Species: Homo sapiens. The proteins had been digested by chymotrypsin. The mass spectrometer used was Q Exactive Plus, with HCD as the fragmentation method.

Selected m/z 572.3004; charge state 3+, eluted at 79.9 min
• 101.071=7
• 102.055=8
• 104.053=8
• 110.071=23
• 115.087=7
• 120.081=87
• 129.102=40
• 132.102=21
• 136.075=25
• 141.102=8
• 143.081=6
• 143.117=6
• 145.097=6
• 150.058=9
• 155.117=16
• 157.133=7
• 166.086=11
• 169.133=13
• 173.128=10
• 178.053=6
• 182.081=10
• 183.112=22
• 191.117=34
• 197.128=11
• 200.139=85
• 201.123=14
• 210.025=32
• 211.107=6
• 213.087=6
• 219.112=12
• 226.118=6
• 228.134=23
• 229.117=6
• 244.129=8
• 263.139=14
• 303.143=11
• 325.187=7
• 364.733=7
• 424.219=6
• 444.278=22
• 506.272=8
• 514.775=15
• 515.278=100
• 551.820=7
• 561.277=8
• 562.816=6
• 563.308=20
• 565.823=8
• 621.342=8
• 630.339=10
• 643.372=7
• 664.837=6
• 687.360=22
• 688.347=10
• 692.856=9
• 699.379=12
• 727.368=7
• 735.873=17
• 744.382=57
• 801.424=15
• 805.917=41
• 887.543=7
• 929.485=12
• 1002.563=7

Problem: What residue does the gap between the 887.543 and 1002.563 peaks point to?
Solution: The gap is 115.020, which matches aspartate (D), residue mass 115.027.

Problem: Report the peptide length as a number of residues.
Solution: Length: 15 residues.

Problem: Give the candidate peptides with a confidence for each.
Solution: NLNNEQDIRKMGGLL
How sure: secure, 99%

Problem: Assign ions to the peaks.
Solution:
* 101.071 = imm(Q)
* 102.055 = imm(E)
* 104.053 = imm(M)
* 132.102 = y1+
* 200.139 = a2+
* 211.107 = b2-NH3+
* 228.134 = b2+
* 444.278 = y8++
* 565.823 = y10++
* 621.342 = y11-H2O++
* 630.339 = y11++
* 687.360 = y12++
* 744.382 = y13++
* 887.543 = y8+
* 1002.563 = y9+

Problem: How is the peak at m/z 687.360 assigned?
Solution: That peak, m/z 687.360, is y12++: the last 12 residues (NEQDIRKMGGLL), charge 2+.

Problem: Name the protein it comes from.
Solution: NADH-ubiquinone oxidoreductase chain 5 (MT-ND5, P03915), residues 349 to 363.

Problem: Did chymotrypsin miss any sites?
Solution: The sequence shows 2: after L2 and L14.

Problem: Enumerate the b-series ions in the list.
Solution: b2.